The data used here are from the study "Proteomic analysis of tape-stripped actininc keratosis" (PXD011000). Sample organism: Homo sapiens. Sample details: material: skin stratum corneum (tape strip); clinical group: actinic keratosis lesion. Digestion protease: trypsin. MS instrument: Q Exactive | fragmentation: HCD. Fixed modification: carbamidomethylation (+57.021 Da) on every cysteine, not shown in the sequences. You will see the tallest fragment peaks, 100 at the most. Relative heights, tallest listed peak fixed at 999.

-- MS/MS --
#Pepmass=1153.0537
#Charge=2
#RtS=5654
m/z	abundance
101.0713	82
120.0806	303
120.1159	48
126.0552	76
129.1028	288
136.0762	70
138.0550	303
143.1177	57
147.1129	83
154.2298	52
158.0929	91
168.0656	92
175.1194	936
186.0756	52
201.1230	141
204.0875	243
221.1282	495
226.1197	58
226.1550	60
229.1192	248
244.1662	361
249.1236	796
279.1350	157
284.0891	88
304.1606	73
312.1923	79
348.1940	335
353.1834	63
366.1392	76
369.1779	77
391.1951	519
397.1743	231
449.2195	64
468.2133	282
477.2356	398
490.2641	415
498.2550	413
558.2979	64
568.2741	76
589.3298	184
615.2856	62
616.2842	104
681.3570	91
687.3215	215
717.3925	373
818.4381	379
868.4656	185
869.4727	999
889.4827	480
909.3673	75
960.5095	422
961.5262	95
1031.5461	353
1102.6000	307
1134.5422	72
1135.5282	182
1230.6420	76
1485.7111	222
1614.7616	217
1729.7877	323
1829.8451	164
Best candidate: TFVEVDEN[-17.0265]GTQAAAATGAVVSER (prob. 65%); or TFVEVDENGTQ[-17.0265]AAAATGAVVSER (prob. 5%)
Positional isomers that this scan does not fully resolve.
Fragment annotation, assuming the first:
175.12: y1
304.16: y2
391.20: y3
490.26: y4
589.33: y5
717.39: y7
818.44: y8
889.48: y9
960.51: y10
1031.55: y11
1102.60: y12
1230.64: y13
1485.71: y16
1614.76: y17
1729.79: y18
249.12: b2
348.19: b3
477.24: b4
158.09: y1-NH3
558.30: b5-H2O
221.13: a2
201.12: internal VE-CO
229.12: internal VE
284.09: internal EN[-17.0265]G
101.07: immonium Q
120.08: immonium F